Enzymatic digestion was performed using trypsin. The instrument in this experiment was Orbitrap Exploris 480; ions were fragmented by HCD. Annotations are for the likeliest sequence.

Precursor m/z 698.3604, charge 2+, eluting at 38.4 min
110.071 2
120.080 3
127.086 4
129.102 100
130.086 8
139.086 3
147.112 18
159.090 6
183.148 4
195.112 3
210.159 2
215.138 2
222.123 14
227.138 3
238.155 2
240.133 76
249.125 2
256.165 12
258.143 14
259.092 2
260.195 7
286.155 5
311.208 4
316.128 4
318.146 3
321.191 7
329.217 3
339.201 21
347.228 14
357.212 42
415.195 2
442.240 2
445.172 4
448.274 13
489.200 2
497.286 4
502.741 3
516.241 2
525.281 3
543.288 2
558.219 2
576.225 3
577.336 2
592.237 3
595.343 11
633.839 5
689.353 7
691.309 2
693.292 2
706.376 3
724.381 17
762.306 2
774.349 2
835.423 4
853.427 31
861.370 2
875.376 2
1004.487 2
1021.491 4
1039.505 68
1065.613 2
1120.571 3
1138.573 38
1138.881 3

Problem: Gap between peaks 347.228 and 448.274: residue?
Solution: The gap equals 101.046 and corresponds to threonine (T), which has a residue mass of 101.048.

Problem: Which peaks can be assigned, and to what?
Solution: 147.112 (y1 +K); 260.195 (y2 +L); 347.228 (y3 +S); 448.274 (y4 +T); 595.343 (y5 +F); 724.381 (y6 +E); 853.427 (y7 +E); 1039.505 (y8 +W); 1138.573 (y9 +V); 633.839 (y10^2 +K); 258.143 (b2 +EK); 357.212 (b3 +V); 543.288 (b4 +W); 129.102 (y1-H2O); 130.086 (y1-NH3); 577.336 (y5-H2O); 706.376 (y6-H2O); 835.423 (y7-H2O); 1021.491 (y8-H2O); 1120.571 (y9-H2O); 240.133 (b2-H2O); 339.201 (b3-H2O); 525.281 (b4-H2O); 516.241 (b8-H2O^2); 329.217 (a3); 689.353 (precursor-H2O^2); 259.092 (internal EE); 286.155 (internal VW); 316.128 (internal WE); 415.195 (internal VWE); 445.172 (internal WEE); 592.237 (internal WEEF); 120.080 (F immonium); 159.090 (W immonium)

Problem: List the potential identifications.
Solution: EKVWEEFTSLK, probability 99%

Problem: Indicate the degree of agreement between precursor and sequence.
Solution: Error -1.4 ppm vs. calculated m/z 698.3614.